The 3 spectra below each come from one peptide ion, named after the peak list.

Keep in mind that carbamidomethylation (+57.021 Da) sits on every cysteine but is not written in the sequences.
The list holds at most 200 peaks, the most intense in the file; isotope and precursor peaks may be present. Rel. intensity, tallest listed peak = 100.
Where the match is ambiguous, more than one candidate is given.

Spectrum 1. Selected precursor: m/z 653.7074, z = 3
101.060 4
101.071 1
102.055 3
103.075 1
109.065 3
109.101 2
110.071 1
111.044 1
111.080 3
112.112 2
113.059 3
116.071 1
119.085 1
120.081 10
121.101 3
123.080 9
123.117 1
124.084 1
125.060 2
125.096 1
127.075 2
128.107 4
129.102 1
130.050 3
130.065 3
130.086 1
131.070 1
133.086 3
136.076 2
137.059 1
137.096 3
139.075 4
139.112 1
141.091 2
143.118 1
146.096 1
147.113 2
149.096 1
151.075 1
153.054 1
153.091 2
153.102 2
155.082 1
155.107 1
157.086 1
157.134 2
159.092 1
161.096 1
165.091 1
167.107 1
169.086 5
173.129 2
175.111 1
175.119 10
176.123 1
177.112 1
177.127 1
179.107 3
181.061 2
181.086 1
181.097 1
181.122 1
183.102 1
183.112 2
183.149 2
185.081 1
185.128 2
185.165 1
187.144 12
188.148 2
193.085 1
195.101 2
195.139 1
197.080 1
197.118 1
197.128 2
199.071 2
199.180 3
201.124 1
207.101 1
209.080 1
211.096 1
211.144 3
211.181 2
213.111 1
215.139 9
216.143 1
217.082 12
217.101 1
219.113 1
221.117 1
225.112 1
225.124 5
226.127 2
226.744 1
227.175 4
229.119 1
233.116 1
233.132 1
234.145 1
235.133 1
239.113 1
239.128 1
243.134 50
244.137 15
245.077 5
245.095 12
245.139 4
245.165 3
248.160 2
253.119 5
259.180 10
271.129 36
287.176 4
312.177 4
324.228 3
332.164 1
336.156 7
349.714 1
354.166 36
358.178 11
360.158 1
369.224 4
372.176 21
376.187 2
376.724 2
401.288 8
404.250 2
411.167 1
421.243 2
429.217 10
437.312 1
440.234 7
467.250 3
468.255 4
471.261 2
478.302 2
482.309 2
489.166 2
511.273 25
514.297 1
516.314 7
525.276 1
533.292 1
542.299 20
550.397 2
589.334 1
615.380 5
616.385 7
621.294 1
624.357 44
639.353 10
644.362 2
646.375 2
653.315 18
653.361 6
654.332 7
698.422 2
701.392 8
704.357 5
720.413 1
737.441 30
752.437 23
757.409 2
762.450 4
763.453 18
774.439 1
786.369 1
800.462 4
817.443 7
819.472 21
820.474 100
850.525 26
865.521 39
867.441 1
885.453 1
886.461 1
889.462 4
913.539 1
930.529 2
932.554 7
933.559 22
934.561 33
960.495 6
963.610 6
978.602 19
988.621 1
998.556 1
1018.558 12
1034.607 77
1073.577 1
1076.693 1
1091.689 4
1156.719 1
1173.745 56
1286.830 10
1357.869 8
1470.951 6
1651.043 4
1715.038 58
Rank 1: DEPM[+15.9949]LAIPLLLLIAQHR
Probability: 99%
Elemental formula: C89H151N23O24S | Precursor error: -1.0 ppm | Matched intensity: 30%
Explained peaks: 101.071 [imm(Q)], 102.055 [imm(E)], 110.071 [imm(H)], 175.119 [y1], 176.123 [y1 isotope], 217.082 [a2], 245.077 [b2], 312.177 [y2], 324.228 [int(IPL)], 332.164 [int(M[+15.9949]LA)], 358.178 [int(PM[+15.9949]L)], 369.224 [y6++], 429.217 [int(PM[+15.9949]LA)], 437.312 [int(IPLL)], 440.234 [y3], 482.309 [y8++], 489.166 [b4], 511.273 [y4], 542.299 [int(PM[+15.9949]LAI)], 550.397 [int(PLLLL)], 624.357 [y5], 639.353 [int(PM[+15.9949]LAIP)], 720.413 [y6-NH3], 737.441 [y6], 786.369 [b7], 850.525 [y7], 913.539 [y16-H2O++], 963.610 [y8], 1076.693 [y9], 1156.719 [y10-NH3], 1173.745 [y10], 1286.830 [y11], 1357.869 [y12], 1470.951 [y13], 1651.043 [y15-CH4SO], 1715.038 [y15]

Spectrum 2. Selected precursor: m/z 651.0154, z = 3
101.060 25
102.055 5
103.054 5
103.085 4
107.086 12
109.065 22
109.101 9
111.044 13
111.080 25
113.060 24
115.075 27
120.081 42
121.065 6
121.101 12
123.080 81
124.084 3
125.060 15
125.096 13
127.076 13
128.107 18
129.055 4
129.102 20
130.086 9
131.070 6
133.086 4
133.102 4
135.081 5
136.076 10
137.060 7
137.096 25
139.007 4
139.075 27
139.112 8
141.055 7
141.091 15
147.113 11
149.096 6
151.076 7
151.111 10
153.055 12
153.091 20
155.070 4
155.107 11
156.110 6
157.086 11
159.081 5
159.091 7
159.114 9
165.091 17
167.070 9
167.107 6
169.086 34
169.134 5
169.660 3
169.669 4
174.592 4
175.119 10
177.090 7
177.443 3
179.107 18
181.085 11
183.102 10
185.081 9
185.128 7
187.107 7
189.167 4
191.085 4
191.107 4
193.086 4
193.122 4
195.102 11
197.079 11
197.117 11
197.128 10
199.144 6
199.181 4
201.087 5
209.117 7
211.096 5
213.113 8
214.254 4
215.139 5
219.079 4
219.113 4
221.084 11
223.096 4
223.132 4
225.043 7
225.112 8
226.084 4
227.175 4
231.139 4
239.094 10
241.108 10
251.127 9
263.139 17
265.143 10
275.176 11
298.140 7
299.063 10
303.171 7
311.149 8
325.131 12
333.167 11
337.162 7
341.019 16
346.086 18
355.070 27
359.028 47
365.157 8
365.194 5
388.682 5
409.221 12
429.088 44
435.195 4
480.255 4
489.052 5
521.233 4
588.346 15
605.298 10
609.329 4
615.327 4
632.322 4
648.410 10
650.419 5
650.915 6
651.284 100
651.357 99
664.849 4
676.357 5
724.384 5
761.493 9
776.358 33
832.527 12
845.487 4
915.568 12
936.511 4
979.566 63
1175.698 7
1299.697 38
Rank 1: VSFAEAGNPVM[+15.9949]ALAAFLVK
Probability: 90%
Elemental formula: C90H143N21O25S | Precursor error: -2.1 ppm | Matched intensity: 16%
Explained peaks: 102.055 [imm(E)], 120.081 [imm(F)], 129.102 [y1-H2O], 130.086 [y1-NH3], 147.113 [y1], 159.114 [a2], 187.107 [b2], 588.346 [y11++], 605.298 [b6], 648.410 [y6], 761.493 [y7], 776.358 [b8], 832.527 [y8], 915.568 [y9-CH4SO], 979.566 [y9], 1175.698 [y11]

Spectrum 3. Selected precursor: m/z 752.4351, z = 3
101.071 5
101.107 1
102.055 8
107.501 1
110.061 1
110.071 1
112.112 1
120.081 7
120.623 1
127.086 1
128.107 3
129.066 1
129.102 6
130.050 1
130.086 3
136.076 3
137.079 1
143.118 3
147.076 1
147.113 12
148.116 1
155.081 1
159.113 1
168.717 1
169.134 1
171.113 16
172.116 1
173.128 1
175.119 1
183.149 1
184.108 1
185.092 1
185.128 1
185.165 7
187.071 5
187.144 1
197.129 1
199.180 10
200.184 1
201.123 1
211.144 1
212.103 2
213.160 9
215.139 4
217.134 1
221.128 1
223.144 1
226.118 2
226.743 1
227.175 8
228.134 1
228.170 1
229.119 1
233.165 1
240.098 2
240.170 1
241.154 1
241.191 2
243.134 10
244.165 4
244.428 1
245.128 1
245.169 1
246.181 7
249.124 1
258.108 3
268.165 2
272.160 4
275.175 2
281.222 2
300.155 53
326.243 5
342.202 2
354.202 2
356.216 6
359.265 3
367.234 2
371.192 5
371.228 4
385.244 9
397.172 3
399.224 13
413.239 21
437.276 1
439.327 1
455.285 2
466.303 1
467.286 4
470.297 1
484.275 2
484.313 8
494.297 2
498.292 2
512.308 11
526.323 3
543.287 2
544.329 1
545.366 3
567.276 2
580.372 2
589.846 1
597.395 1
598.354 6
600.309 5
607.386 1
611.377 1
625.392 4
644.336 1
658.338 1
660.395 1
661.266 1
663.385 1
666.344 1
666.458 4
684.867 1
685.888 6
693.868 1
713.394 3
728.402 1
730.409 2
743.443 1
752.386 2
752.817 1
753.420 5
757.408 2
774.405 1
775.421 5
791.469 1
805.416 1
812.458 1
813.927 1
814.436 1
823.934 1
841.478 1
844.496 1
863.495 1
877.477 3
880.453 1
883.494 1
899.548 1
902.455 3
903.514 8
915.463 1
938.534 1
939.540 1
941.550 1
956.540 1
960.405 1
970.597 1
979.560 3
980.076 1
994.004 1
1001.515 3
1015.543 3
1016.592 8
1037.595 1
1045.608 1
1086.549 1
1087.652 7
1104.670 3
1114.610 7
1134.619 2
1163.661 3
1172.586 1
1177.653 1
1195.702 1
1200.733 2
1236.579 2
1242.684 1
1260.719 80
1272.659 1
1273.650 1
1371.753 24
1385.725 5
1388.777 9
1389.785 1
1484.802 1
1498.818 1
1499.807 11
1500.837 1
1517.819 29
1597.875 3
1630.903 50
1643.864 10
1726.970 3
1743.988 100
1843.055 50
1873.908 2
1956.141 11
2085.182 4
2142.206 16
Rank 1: LGELVLLEQPFIKDDSVLVK
Probability: 99%
Elemental formula: C105H175N23O31 | Precursor error: +0.5 ppm | Matched intensity: 78%
Explained peaks: 101.071 [imm(Q)], 101.107 [imm(K)], 102.055 [imm(E)], 120.081 [imm(F)], 129.102 [y1-H2O], 130.086 [y1-NH3], 143.118 [a2], 147.113 [y1], 148.116 [y1 isotope], 171.113 [b2], 172.116 [b2 isotope], 185.165 [int(LV-CO)], 187.071 [int(GE)], 199.180 [int(LL-CO)], 200.184 [int(LL-CO) isotope], 213.160 [int(LV)], 215.139 [int(EL-CO)], 217.134 [int(PF-CO)], 226.118 [int(QP)], 227.175 [int(LL)], 228.170 [y2-H2O], 240.098 [int(EQ-H2O)], 243.134 [int(EL)], 245.128 [int(PF)], 246.181 [y2], 258.108 [int(EQ)], 272.160 [a3], 300.155 [b3], 326.243 [int(LVL)], 342.202 [int(ELV)], 356.216 [int(LLE)], 359.265 [y3], 371.192 [int(LEQ)], 385.244 [a4], 399.224 [int(GELV)], 413.239 [b4], 439.327 [int(LVLL)], 455.285 [int(ELVL)], 484.275 [int(LLEQ)], 484.313 [a5], 494.297 [b5-H2O], 512.308 [b5], 545.366 [y5], 597.395 [a6], 607.386 [b6-H2O], 625.392 [b6], 660.395 [y6], 685.888 [y12-H2O++], 757.408 [y7-H2O], 775.421 [y7], 863.495 [y15-H2O++], 903.514 [y8], 1016.592 [y9], 1163.661 [y10], 1260.719 [y11], 1371.753 [y12-NH3], 1388.777 [y12], 1389.785 [y12 isotope], 1499.807 [y13-H2O], 1517.819 [y13], 1630.903 [y14], 1726.970 [y15-NH3], 1743.988 [y15], 1843.055 [y16], 1956.141 [y17], 2085.182 [y18], 2142.206 [y19]

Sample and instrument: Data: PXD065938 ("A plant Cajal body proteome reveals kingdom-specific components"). Sample from Nicotiana benthamiana. Formaldehyde-fixed leaves; FANS then FAPS of CoilinA-GFP particles, ultracentrifugation; or TurboID biotin labelling with streptavidin enrichment. SDS-PAGE in-gel digestion, C18 StageTips; nanoLC-MS/MS on Exploris 480 (top20 HCD) or Q Exactive HF (top7). Proteins were subjected to digestion with trypsin. Processing: isotope clusters collapsed and converted to charge 1; other peaks left as measured.